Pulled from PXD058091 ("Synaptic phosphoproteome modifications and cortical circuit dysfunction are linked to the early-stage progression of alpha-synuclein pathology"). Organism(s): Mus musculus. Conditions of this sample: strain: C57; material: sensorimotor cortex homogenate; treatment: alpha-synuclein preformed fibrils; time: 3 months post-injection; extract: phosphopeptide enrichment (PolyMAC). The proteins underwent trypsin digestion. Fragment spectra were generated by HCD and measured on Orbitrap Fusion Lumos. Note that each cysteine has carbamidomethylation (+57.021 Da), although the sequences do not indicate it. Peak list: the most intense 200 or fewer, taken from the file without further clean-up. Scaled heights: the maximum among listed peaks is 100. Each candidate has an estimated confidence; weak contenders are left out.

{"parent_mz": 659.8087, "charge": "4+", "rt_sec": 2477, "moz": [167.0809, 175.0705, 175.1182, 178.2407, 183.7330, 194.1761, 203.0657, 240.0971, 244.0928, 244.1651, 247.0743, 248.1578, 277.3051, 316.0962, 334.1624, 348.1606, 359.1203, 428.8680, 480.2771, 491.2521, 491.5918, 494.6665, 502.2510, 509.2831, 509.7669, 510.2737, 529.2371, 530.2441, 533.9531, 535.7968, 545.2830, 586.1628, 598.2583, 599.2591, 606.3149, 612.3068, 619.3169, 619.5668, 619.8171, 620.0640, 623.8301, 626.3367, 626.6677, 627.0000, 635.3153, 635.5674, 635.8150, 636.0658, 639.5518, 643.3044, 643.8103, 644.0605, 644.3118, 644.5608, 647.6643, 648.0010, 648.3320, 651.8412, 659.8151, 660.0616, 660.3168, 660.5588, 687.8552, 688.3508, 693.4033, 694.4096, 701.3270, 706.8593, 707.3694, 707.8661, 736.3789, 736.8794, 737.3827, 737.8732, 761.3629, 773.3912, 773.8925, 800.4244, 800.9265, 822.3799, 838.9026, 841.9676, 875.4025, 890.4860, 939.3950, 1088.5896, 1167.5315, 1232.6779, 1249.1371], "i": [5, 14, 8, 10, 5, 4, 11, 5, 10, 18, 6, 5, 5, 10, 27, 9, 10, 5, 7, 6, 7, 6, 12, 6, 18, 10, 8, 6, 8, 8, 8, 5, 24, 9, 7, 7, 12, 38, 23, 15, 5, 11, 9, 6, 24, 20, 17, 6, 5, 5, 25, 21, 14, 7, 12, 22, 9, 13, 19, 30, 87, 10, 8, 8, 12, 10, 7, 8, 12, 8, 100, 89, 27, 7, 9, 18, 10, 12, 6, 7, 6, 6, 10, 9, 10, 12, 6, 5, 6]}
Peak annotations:
- y1 +R, 175.1182
- y9²⁺, 509.7669
- y11²⁺ +LD, 623.8301
- y13²⁺ +GA, 687.8552
- y14²⁺ +P, 736.3789
- y14³⁺, 491.2521
- y15²⁺ +K, 800.4244
- y15³⁺, 533.9531
- y18³⁺ +PPM[Oxidation], 647.6643
- b4, 529.2371
- y21-NH3²⁺, 1167.5315
- b5-H3PO4, 598.2583
- b6-H3PO4²⁺, 348.1606
- b8-H3PO4, 939.3950
- precursor-H3PO4⁴⁺, 635.3153
- precursor-CH4SO⁴⁺, 643.8103
- b4 iso1, 530.2441
- b5-H3PO4 iso1, 599.2591
- precursor-H3PO4⁴⁺ iso1, 635.5674
- precursor-H3PO4⁴⁺ iso2, 635.8150
- precursor-H3PO4⁴⁺ iso3, 636.0658
- precursor-CH4SO⁴⁺ iso1, 644.0605
- precursor-CH4SO⁴⁺ iso2, 644.3118
- precursor-CH4SO⁴⁺ iso3, 644.5608
- y18³⁺ iso1, 648.0010
- y18³⁺ iso2, 648.3320
- y13²⁺ iso1, 688.3508
- y14²⁺ iso1, 736.8794
- y14²⁺ iso2, 737.3827
- y15²⁺ iso1, 800.9265
Peptide: REQDS[Phospho]PPM[Oxidation]KPGALDAIREETGSR
Certainty: 90%
Mods: phosphorylation on S5 and oxidation on M8
Molecular formula: C104H175N34O42PS
Theoretical neutral mass: 2635.2061 Da
Intensity explained: 44%
Backbone bonds with an ion: 8 of 22
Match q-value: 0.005
Protein match: Reticulon-1 (Rtn1, Q8K0T0)
Position in protein: 483-505
Taxon: Mus musculus
Measured neutral mass: 2635.206 Da